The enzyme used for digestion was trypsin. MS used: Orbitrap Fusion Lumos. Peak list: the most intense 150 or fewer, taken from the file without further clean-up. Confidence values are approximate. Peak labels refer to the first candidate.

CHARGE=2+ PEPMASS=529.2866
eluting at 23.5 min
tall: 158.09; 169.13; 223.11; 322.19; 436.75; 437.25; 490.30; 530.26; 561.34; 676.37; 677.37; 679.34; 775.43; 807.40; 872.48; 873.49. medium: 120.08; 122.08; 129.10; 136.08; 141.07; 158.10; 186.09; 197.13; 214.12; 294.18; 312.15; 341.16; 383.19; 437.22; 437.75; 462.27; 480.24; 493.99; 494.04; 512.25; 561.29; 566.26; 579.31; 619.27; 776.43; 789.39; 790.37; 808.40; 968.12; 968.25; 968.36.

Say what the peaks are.
294.18 [y2+ +FK] | 490.30 [y4+ +PV] | 561.34 [y5+ +A] | 676.37 [y6+ +D] | 775.43 [y7+ +V] | 872.48 [y8+ +P] | 436.75 [y8++] | 186.09 [b2+ +NA] | 129.10 [y1-H2O+] | 158.09 [a2+] | 169.13 [PV-CO internal] | 197.13 [PV internal] | 312.15 [PVD internal] | 383.19 [APVD internal] | 480.24 [PVDAP internal] | 579.31 [PVDAPV internal] | 120.08 [immonium F] | 437.25 [y8++ iso1] | 437.75 [y8++ iso2] | 677.37 [y6+ iso1] | 776.43 [y7+ iso1] | 873.49 [y8+ iso1]

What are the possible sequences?
1. NAPVDAPVFK, 0.99